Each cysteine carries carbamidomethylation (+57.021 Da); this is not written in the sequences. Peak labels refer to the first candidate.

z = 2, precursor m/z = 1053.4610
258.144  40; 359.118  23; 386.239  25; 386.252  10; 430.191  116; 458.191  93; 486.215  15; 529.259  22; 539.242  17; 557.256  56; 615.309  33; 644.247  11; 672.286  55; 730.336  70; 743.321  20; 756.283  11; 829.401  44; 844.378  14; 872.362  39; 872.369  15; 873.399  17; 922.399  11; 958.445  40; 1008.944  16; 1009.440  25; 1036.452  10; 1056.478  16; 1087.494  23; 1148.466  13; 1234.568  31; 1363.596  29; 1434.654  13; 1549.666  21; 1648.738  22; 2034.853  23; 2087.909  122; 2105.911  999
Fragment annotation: 258.144 y3 +PAA, 386.239 y4 +K, 615.309 y6 +DN, 730.336 y7 +D, 829.401 y8 +V, 958.445 y9 +E, 1087.494 y10 +E, 1234.568 y11 +F, 1363.596 y12 +E, 1434.654 y13 +A, 1549.666 y14 +D, 1648.738 y15 +V, 2034.853 y19, 359.118 b4, 458.191 b5 +V, 557.256 b6 +V, 672.286 b7 +D, 743.321 b8 +A, 872.362 b9 +E, 1148.466 b11 +FE, 1008.944 b19(2+), 1009.440 y19-NH3(2+), 539.242 b6-H2O, 430.191 a5, 529.259 a6, 2105.911 parent
Peptide candidates: {"ADDGVVDAEFEEVDDNKPAA": 0.99}
PTMs: none
Molecular formula: C88H132N22O38
Monoisotopic mass: 2104.9073 Da
Explained intensity: 88%
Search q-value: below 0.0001
Protein: Chaperone protein DnaK (dnaK, P20442)
Precursor neutral mass: 2104.907 Da

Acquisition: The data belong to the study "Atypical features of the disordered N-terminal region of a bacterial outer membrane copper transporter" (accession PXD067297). In terms of species, the sample is from Caulobacter vibrioides NA1000. The proteins underwent trypsin digestion. Spectrometer: timsTOF Pro.